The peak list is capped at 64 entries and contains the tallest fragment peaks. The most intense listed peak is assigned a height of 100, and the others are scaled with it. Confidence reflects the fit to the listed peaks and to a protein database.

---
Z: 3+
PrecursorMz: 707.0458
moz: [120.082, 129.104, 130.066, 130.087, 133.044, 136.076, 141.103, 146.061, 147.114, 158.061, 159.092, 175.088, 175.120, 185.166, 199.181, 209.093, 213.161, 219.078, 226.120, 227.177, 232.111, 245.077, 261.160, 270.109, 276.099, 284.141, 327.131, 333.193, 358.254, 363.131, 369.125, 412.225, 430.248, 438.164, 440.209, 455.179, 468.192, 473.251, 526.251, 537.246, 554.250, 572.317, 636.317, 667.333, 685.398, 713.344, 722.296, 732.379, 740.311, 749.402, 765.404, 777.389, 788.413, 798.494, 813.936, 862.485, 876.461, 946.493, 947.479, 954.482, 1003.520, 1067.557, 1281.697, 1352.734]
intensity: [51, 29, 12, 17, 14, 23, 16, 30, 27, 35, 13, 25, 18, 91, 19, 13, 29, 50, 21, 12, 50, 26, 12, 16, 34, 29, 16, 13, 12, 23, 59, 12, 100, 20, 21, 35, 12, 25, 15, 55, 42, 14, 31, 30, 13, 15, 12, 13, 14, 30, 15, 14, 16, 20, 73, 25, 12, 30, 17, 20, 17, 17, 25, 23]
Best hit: VIEGGPDVATILLQHQWDK - 90%
Modifications: none | Chemical formula: C96H151N25O29 | Calculated mass: 2118.1110 Da | Precursor mass error: +2.2 ppm | Share of listed intensity explained: 18% | Bond coverage: 7 of 18 | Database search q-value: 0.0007
Fragment annotation:
y1-H2O 129.104
y1-NH3 130.087
y1 147.114
W immonium 159.092
a2 185.166
b2 213.161
y5 713.344
y7 954.482
y8 1067.557
y10 1281.697
y11 1352.734

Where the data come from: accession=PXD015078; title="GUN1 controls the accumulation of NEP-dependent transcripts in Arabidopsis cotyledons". The analysed material came from Arabidopsis thaliana. The protease here was trypsin. Acquisition instrument: Q Exactive.